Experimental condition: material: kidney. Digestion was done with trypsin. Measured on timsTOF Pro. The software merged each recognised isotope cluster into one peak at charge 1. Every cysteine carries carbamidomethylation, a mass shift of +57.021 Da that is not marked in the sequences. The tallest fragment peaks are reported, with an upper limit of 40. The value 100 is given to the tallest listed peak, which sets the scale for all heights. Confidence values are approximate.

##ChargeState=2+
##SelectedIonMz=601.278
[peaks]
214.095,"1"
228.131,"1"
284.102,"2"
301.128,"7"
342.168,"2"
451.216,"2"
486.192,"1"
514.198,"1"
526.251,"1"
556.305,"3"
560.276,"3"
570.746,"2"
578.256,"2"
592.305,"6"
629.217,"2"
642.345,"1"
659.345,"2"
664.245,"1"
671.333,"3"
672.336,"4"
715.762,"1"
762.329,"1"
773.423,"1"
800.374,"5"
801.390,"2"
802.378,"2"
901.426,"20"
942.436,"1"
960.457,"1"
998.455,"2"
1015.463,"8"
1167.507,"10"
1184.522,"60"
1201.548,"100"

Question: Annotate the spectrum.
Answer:
556.31 → y4
671.33 → y5 +D
800.37 → y6 +E
901.43 → y7 +T
451.22 → y7++
1015.46 → y8 +N
301.13 → b2 +WN
284.10 → b2-NH3
629.22 → b5-NH3
1201.55 → prec

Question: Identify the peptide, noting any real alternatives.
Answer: WNTEDK[hydroxyisobutyryl]VSH, 0.90

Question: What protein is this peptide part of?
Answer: Phosphoglycerate kinase 1 (Pgk1, P09411), residues 383 to 391.

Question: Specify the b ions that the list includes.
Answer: b2.

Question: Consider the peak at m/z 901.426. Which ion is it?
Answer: The peak at m/z 901.426 is the ion y7, which here means the last 7 residues (TEDKVSH), charge 1+.